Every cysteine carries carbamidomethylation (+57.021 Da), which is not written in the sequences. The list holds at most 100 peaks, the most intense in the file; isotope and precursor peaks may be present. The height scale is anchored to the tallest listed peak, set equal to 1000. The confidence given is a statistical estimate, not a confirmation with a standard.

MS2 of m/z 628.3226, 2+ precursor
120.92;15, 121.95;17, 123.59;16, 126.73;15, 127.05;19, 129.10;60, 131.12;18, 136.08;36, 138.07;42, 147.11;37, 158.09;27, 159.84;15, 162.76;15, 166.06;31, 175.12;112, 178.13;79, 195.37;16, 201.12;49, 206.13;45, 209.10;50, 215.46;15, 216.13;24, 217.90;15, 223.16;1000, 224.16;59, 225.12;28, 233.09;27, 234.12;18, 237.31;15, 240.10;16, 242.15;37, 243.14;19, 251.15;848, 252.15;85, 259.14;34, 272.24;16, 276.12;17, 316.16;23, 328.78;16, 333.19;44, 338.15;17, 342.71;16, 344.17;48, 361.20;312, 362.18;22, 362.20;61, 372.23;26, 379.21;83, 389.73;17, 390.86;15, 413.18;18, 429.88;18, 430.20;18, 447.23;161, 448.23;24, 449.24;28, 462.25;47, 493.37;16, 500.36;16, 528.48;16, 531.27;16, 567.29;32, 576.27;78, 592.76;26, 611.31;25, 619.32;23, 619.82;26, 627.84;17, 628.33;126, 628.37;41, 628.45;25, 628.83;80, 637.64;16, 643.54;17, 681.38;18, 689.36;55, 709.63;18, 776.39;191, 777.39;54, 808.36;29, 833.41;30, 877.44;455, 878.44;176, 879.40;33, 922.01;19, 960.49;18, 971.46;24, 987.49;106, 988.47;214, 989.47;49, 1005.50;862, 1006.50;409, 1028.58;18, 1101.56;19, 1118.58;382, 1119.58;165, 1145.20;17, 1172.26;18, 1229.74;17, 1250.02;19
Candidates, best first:
1. HLQTSLENGTR (very high, 99%)
Mods: none
Theoretical neutral mass: 1254.6317 Da
Mass error: -0.8 ppm
Intensity explained: 82%
From protein: Peptidyl-prolyl cis-trans isomerase FKBP8 (FKBP8, Q14318)
Organism: Homo sapiens
Neutral mass: 1254.631 Da
Residues the ladder does not order: G9-T10
What each peak is: 175.12 = y1 +R, 333.19 = y3 +GT, 447.23 = y4 +N, 576.27 = y5 +E, 689.36 = y6 +L, 776.39 = y7 +S, 877.44 = y8 +T, 1005.50 = y9 +Q, 1118.58 = y10 +L, 251.15 = b2 +HL, 379.21 = b3 +Q, 567.29 = b5 +TS, 158.09 = y1-NH3, 259.14 = y2-NH3, 316.16 = y3-NH3, 430.20 = y4-NH3, 987.49 = y9-H2O, 988.47 = y9-NH3, 1101.56 = y10-NH3, 361.20 = b3-H2O, 362.18 = b3-NH3, 462.25 = b4-H2O, 223.16 = a2, 619.32 = parent-H2O²⁺, 628.33 = parent²⁺, 201.12 = internal-SL, 225.12 = internal-LE-H2O, 242.15 = internal-LQ, 243.14 = internal-LE, 224.16 = a2 isotope, 252.15 = b2 isotope, 362.20 = b3-H2O isotope, 448.23 = y4 isotope, 619.82 = parent-H2O²⁺ isotope, 628.83 = parent²⁺ isotope, 777.39 = y7 isotope, 878.44 = y8 isotope, 989.47 = y9-NH3 isotope, 1006.50 = y9 isotope, 1119.58 = y10 isotope

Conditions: The sample comes from Homo sapiens. Precursor fragmentation: HCD.